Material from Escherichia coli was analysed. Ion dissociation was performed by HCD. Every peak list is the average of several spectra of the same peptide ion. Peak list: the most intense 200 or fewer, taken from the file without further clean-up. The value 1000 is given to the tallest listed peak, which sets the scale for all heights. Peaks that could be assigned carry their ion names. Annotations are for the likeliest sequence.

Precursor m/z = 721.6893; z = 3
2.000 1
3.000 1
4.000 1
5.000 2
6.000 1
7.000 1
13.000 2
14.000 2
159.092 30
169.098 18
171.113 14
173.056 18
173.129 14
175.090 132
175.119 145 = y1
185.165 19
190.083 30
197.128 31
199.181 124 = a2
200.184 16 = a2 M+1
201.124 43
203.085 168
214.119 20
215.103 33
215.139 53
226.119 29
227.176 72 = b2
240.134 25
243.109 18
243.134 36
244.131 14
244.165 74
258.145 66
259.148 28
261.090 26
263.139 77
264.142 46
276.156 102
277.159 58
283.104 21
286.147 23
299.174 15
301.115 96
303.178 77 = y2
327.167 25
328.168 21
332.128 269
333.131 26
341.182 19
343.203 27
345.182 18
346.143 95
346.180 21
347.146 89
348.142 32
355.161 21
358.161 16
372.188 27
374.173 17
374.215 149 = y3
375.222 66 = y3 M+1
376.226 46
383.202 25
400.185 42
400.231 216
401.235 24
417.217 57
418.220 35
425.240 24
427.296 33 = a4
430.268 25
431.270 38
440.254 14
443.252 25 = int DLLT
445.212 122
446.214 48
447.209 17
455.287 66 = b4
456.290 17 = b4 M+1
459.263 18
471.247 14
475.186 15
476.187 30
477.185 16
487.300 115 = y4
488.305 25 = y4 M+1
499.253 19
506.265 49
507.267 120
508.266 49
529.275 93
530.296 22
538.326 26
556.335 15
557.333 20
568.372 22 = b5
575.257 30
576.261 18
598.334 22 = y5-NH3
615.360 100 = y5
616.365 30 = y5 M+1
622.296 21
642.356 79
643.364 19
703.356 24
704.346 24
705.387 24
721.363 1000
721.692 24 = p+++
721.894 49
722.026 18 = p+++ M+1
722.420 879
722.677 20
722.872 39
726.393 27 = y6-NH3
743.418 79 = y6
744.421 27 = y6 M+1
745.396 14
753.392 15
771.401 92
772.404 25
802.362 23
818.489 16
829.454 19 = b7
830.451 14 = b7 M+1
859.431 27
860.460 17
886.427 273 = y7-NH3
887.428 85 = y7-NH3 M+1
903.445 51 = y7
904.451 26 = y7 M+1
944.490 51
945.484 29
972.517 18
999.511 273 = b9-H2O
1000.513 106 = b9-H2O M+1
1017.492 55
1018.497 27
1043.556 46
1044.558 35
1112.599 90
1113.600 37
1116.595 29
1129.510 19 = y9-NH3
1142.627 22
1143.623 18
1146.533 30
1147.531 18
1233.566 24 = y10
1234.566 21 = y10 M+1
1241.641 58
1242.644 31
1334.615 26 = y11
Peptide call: ILDLLTC(cam)TSENC(cam)QQLAQR
Chance of being right: 99%
PTMs: carbamidomethylation on C7 and carbamidomethylation on C12
Calculated mass: 2162.0460 Da
Matched intensity: 26%
Cleavages seen: 12 of 17